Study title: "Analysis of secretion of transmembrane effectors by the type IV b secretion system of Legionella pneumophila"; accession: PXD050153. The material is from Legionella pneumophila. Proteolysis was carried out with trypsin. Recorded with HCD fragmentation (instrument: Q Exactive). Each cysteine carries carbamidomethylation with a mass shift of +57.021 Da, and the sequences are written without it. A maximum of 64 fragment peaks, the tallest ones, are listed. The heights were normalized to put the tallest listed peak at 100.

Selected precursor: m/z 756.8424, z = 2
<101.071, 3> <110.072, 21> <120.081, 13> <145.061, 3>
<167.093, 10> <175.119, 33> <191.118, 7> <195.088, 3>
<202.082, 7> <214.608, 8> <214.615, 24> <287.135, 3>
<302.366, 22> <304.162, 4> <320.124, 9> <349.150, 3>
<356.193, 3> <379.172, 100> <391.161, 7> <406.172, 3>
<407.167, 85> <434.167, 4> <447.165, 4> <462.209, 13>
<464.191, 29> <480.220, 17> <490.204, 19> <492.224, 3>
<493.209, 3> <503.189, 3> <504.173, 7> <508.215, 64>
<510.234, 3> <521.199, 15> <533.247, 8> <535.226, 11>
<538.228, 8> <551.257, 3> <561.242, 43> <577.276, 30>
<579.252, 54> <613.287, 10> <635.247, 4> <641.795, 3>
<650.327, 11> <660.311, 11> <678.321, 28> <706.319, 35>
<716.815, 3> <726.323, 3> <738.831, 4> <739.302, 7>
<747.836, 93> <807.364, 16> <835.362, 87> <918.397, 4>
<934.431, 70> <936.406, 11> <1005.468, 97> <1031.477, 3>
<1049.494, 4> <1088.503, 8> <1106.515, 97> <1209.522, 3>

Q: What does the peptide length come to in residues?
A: 13 amino acid residues.

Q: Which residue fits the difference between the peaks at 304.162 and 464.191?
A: A difference of 160.029 is observed; it matches cysteine (C) with carbamidomethylation, residue mass 160.031.

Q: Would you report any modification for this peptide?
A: Yes, as follows: cyclisation to pyroglutamate on the N-terminus.

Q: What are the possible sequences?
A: [Gln->pyro-Glu]-QTGHTAVEELCER, secure, 99%

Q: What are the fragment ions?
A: 175.119: y1, 304.162: y2, 464.191: y3, 577.276: y4, 706.319: y5, 835.362: y6, 934.431: y7, 1005.468: y8, 1106.515: y9, 407.167: b4, 508.215: b5, 579.252: b6, 678.321: b7, 807.364: b8, 936.406: b9, 1049.494: b10, 1209.522: b11, 287.135: y2-17, 447.165: y3-17, 1088.503: y9-18, 613.287: y10-18(2+), 641.795: y11-18(2+), 490.204: b5-18, 561.242: b6-18, 660.311: b7-18, 918.397: b9-18, 1031.477: b10-18, 379.172: a4, 480.220: a5, 551.257: a6, 650.327: a7, 747.836: prec-18(2+), 167.093: int. GH-28, 195.088: int. GH, 101.071: Q immonium, 110.072: H immonium

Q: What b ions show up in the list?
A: b4, b5, b6, b7, b8, b9, b10 and b11.

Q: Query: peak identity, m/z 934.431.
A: m/z 934.431 corresponds to y7, i.e. the last 7 residues (VEELCER), charge 1+.

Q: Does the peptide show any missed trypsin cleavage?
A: None present.

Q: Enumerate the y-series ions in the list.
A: y1, y2, y3, y4, y5, y6, y7, y8 and y9.